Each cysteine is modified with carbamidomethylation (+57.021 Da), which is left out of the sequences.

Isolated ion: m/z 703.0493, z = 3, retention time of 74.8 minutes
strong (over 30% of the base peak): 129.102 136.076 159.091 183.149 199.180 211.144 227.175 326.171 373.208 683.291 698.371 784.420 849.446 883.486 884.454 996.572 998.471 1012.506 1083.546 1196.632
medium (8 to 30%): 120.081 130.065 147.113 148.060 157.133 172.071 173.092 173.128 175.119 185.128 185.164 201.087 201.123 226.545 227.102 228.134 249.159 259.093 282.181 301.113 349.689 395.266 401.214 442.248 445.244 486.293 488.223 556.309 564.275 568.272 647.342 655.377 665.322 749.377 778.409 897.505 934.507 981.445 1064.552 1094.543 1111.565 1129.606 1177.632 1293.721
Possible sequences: {"AEGGKLVEVLINGEPIDPEK": "99%"}
Chemical formula: C93H155N23O32; Mass error: +2.5 ppm; Intensity explained: 38%; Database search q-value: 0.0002; Source protein: 5'-nucleotidase/2',3'-cyclic phosphodiesterase-like hydrolase (Ferpe_0915, H9UBY3); Protein positions: 429-448; Species: Fervidobacterium pennivorans; Neutral mass: 2106.126 Da
Interpreted peaks:
m/z 129.102: y1-H2O
m/z 147.113: y1
m/z 173.092: a2
m/z 201.087: b2
m/z 301.113: int. NGE
m/z 326.171: int. PID
m/z 349.689: y6 2+
m/z 373.208: y3
m/z 442.248: b9 2+
m/z 556.309: b6
m/z 655.377: b7
m/z 698.371: y6
m/z 784.420: b8
m/z 883.486: b9
m/z 981.445: y9-NH3
m/z 996.572: b10
m/z 998.471: y9
m/z 1094.543: y10-NH3
m/z 1111.565: y10
Further peaks fit a co-eluting peptide: IPIAYALTYPER, 2+, precursor 703.89. Ions: y1 175.119, b2 211.144, b4 395.266, y3 401.214, y4 564.275, y5 665.322, y6 778.409, y7 849.446, y8 1012.506, y9 1083.546, y10 1196.632

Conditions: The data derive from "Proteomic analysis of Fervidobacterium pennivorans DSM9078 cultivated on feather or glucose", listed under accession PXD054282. The sample was obtained from Fervidobacterium pennivorans DSM 9078. Sample conditions: strain: DSM 9078; genome: CP003260. The digestion used trypsin. Source instrument: Orbitrap Exploris 480.